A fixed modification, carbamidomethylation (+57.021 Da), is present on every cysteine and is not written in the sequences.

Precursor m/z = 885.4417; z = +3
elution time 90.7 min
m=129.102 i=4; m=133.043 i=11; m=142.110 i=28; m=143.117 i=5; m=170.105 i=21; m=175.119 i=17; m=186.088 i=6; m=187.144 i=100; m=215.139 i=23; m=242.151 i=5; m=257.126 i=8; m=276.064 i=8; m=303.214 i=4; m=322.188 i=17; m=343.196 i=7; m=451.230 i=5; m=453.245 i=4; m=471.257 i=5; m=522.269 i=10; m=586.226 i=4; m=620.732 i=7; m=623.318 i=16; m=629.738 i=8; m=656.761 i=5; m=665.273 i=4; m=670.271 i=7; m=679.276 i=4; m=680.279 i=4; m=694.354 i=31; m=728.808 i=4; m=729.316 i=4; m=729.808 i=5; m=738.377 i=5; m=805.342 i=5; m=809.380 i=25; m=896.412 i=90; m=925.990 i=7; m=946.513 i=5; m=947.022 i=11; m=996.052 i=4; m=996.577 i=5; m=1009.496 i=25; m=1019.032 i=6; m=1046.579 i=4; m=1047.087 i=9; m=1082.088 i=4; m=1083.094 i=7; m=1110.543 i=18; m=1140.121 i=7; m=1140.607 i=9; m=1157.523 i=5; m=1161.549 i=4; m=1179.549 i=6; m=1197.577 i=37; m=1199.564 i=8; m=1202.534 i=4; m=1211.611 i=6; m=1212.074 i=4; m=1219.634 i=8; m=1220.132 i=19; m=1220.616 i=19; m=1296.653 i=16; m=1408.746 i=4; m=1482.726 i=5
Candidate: TICDQSVNSLQGSIDKAVGYLETR
Match probability: 90%
Close rivals: none close
PTMs: only the fixed ones | Molecular formula: C111H184N32O41S | Monoisotopic mass: 2653.3017 Da | Precursor error: +0.6 ppm | Matched intensity: 26% | Bond coverage: 6 of 23 | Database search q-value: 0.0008 | From protein: Complement C3 (LOC127354389, A0A8C4HN87)
Matched peaks: 187.144 [a2]; 215.139 [b2]; 1220.616 [y22^2]; 175.119 [y1]; 133.043 [immonium C(cam)]; 925.990 [y17^2]; 1211.611 [y22-H2O^2]; 1019.032 [y19^2]; 738.377 [y6]; 1408.746 [y13]; 1212.074 [y22-NH3^2]

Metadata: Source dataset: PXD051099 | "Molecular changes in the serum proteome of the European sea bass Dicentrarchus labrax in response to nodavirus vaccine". Material from Dicentrarchus labrax was analysed. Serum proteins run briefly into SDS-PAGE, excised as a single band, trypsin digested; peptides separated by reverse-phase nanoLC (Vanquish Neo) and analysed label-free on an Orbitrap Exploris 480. Sample details: material: blood serum. Protease used: trypsin. Measurements were performed with Orbitrap Exploris 480 as the instrument.